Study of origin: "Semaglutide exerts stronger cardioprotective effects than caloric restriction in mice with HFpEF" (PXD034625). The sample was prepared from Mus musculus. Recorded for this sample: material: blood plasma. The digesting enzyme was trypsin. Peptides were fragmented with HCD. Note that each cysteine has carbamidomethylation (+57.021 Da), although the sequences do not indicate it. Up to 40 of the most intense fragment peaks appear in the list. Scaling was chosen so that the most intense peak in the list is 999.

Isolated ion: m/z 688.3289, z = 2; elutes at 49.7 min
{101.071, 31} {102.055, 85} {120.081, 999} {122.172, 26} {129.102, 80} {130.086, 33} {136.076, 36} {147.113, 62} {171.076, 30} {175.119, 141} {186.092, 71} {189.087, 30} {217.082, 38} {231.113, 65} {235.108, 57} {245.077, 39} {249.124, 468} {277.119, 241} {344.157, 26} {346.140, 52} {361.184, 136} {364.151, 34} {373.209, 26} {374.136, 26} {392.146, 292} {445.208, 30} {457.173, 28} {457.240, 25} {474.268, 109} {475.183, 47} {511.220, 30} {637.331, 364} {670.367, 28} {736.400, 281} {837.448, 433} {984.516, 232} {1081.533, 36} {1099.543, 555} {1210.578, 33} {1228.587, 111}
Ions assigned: 175.119 = y1 +R; 361.184 = y3 +GE; 474.268 = y4 +L; 637.331 = y5 +Y; 736.400 = y6 +V; 837.448 = y7 +T; 984.516 = y8 +F; 1099.543 = y9 +D; 1228.587 = y10 +E; 277.119 = b2 +FE; 392.146 = b3 +D; 344.157 = y3-17; 457.240 = y4-17; 1081.533 = y9-18; 1210.578 = y10-18; 374.136 = b3-18; 249.124 = a2; 364.151 = a3; 217.082 = ED-28 internal; 245.077 = ED internal; 102.055 = imm. E; 120.081 = imm. F; 136.076 = imm. Y
Top candidate: FEDFTVYLGER
Confidence: 99%
Next best: -
Modifications: none
Formula: C64H90N14O20
Calculated mass: 1374.6456 Da
Share of listed intensity explained: 87%
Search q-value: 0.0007
Protein: Ceruloplasmin (Cp, Q61147)
Protein's organism: Mus musculus
Measured neutral mass: 1374.643 Da
Specificity: one end was not made by the enzyme